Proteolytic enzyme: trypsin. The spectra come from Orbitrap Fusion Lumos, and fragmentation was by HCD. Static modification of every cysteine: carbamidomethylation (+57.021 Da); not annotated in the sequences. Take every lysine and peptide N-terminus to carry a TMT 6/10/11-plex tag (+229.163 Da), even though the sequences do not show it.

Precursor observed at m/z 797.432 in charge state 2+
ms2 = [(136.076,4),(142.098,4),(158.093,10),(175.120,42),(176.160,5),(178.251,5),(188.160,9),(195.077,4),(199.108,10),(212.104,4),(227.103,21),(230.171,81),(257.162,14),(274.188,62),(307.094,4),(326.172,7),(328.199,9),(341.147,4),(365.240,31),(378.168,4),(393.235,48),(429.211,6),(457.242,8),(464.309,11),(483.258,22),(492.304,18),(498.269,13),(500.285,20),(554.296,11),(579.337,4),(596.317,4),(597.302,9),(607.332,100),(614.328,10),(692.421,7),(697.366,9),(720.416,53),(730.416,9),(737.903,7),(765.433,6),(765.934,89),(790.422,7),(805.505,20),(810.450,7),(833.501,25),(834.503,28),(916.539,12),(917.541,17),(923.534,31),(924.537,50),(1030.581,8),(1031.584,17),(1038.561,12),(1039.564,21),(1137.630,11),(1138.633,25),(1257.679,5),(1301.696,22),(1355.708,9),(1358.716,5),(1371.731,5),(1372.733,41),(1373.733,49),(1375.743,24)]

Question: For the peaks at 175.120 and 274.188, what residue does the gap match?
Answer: The gap amounts to 99.068; the matching residue is valine (V) at residue mass 99.068.

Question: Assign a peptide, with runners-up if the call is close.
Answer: YVDLIM(+15.99)NPEVR
Confidence: confident, 99%
Competing matches: none

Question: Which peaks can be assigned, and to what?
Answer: 175.120 y1; 274.188 y2; 500.285 y4; 614.328 y5; 393.235 b1; 492.304 b2; 607.332 b3; 720.416 b4; 833.501 b5; 158.093 y1-NH3; 257.162 y2-NH3; 483.258 y4-NH3; 596.317 y5-H2O; 597.302 y5-NH3; 697.366 y6-CH4SO; 810.450 y7-CH4SO; 429.211 y7-NH3++; 923.534 y8-CH4SO; 1038.561 y9-CH4SO; 1137.630 y10-CH4SO; 916.539 b6-CH4SO; 1030.581 b7-CH4SO; 365.240 a1; 464.309 a2; 579.337 a3; 692.421 a4; 805.505 a5; 765.433 p-CH4SO++; 326.172 internal-PEV; 341.147 internal-NPE; 136.076 immonium Y; 230.171 tag ion

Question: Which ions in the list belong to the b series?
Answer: b1, b2, b3, b4 and b5.

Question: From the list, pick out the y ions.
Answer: y1, y2, y4 and y5.

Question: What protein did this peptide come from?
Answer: Lysine--tRNA ligase (lysS, B8FZE8), residues 153 to 163.